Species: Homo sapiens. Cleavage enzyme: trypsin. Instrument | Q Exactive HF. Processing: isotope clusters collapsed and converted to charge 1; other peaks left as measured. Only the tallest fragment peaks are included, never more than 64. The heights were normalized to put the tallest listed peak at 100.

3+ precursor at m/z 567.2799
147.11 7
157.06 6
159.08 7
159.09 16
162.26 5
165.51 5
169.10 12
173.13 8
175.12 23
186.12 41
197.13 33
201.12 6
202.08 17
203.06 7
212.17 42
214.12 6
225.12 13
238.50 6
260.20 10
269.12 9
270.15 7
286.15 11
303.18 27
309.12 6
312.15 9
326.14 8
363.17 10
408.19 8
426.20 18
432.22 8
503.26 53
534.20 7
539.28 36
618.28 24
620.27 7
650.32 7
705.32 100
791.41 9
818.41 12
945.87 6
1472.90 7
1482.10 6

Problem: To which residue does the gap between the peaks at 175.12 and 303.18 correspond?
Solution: The separation is 128.06, consistent with glutamine (Q) at residue mass 128.06.

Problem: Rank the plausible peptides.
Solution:
#1 (pyro)-QISNLQQSISDAEQR, 0.99

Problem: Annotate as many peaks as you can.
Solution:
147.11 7 ?
157.06 6 ?
159.08 7 ?
159.09 16 ?
162.26 5 ?
165.51 5 ?
169.10 12 ?
173.13 8 int. IS-CO
175.12 23 y1
186.12 41 ?
197.13 33 a2
201.12 6 int. IS
202.08 17 int. SN
203.06 7 int. SD
212.17 42 ?
214.12 6 ?
225.12 13 b2
238.50 6 ?
260.20 10 ?
269.12 9 ?
270.15 7 ?
286.15 11 y2-NH3
303.18 27 y2
309.12 6 ?
312.15 9 b3
326.14 8 ?
363.17 10 ?
408.19 8 b4-H2O
426.20 18 b4
432.22 8 y3
503.26 53 y4
534.20 7 ?
539.28 36 b5
618.28 24 y5
620.27 7 ?
650.32 7 b6-NH3
705.32 100 y6
791.41 9 ?
818.41 12 y7
945.87 6 ?
1472.90 7 ?
1482.10 6 ?

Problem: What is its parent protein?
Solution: Keratin, type II cytoskeletal 1 (KRT1, P04264), residues 418 to 432.

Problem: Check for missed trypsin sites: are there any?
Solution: Missed sites: 0.